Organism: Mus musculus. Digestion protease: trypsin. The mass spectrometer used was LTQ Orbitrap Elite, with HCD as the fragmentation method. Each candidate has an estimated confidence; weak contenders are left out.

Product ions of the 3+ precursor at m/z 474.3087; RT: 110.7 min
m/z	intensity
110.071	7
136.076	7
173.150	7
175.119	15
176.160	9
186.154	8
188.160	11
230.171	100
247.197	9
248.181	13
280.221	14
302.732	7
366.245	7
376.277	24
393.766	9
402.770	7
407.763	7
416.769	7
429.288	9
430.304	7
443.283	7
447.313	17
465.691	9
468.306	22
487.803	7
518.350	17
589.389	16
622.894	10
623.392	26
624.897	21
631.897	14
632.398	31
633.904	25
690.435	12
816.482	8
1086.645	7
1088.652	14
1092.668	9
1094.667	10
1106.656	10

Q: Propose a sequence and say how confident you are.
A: (tmt)-GSK(tmt)TAAAK(tmt) - secure, 99%

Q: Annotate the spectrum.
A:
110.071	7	?
136.076	7	?
173.150	7	?
175.119	15	?
176.160	9	?
186.154	8	?
188.160	11	?
230.171	100	cleaved tag
247.197	9	?
248.181	13	?
280.221	14	?
302.732	7	?
366.245	7	b_3²⁺
376.277	24	y_1
393.766	9	?
402.770	7	?
407.763	7	b_4-H2O²⁺
416.769	7	b_4²⁺
429.288	9	?
430.304	7	?
443.283	7	b_5-H2O²⁺
447.313	17	y_2
465.691	9	?
468.306	22	precursor-H2O³⁺
487.803	7	b_6²⁺
518.350	17	y_3
589.389	16	y_4
622.894	10	?
623.392	26	?
624.897	21	?
631.897	14	?
632.398	31	?
633.904	25	?
690.435	12	y_5
816.482	8	?
1086.645	7	?
1088.652	14	?
1092.668	9	?
1094.667	10	?
1106.656	10	?

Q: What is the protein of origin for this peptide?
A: Neuron navigator 3 (Nav3, Q80TN7), residues 510 to 517.

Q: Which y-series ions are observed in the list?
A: y1, y2, y3, y4 and y5.